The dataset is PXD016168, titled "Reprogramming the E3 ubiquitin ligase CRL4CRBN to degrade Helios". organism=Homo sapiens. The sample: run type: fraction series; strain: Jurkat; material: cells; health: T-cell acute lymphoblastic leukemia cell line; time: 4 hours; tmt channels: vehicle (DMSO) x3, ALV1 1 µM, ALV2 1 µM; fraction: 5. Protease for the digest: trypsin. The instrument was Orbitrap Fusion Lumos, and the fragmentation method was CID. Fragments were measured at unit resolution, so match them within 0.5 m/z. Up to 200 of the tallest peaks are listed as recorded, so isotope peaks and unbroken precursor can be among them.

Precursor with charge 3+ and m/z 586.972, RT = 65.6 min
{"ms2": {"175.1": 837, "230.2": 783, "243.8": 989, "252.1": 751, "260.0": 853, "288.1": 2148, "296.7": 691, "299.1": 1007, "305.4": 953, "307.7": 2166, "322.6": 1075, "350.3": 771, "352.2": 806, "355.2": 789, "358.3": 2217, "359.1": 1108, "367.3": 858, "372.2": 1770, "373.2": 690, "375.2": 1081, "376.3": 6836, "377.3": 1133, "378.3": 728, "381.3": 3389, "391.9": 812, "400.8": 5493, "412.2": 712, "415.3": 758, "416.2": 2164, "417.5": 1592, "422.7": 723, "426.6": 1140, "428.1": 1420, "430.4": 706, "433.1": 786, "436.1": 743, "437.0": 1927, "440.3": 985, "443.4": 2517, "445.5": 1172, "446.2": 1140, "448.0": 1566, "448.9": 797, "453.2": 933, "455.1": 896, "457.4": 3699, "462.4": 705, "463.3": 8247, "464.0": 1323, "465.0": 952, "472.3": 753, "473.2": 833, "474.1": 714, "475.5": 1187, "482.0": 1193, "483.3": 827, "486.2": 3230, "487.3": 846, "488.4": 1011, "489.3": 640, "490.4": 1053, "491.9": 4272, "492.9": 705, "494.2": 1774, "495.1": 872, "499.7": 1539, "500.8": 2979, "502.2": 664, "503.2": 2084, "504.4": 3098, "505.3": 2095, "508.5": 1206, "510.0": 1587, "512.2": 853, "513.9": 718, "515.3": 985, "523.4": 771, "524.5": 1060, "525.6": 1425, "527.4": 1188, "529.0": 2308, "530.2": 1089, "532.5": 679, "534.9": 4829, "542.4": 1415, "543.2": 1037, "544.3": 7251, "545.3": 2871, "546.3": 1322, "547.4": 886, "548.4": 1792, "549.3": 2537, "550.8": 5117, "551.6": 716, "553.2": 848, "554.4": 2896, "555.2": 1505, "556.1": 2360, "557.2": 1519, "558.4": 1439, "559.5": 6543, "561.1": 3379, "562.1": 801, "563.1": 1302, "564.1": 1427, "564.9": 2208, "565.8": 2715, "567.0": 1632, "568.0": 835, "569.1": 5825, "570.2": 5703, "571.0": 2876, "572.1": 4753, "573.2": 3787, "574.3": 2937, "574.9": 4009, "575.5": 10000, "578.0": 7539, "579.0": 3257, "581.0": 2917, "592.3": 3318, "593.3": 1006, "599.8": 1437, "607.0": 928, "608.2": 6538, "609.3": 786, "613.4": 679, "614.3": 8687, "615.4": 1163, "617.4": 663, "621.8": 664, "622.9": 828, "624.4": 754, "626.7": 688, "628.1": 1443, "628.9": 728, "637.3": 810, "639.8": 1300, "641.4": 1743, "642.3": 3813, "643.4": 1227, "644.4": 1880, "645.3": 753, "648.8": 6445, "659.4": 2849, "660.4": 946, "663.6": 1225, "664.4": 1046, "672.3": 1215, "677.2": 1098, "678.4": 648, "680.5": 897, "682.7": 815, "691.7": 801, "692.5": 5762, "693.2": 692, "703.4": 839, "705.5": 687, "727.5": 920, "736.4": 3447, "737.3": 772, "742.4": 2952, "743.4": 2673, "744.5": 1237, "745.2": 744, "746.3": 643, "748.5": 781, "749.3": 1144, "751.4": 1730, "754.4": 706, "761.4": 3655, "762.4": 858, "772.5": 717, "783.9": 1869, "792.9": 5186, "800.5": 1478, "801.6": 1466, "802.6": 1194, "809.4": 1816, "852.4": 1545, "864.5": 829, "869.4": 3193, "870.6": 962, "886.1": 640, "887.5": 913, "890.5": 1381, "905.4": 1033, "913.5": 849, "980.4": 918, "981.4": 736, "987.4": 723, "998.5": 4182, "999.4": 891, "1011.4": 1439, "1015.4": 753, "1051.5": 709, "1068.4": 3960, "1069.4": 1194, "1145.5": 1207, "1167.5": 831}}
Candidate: [TMT6plex]-QQQFEN[Ammonia-loss]LDQQLR
Confidence: 75%
Runners-up: none of these (confidence 25%)
Precursor neutral mass: 1757.894 Da
Interpreted peaks:
175.1,y1
288.1,y2
358.3,b1
416.2,y3
486.2,b2
487.3,b2 isotope
544.3,y4
545.3,y4 isotope
550.8,b7++
608.2,b8++
614.3,b3
615.4,b3 isotope
637.3,y10++
659.4,y5
660.4,y5 isotope
672.3,b9++
736.4,b10++
761.4,b4
762.4,b4 isotope
772.5,y6
792.9,b11++
869.4,y7
870.6,y7 isotope
890.5,b5
987.4,b6
998.5,y8
999.4,y8 isotope
1145.5,y9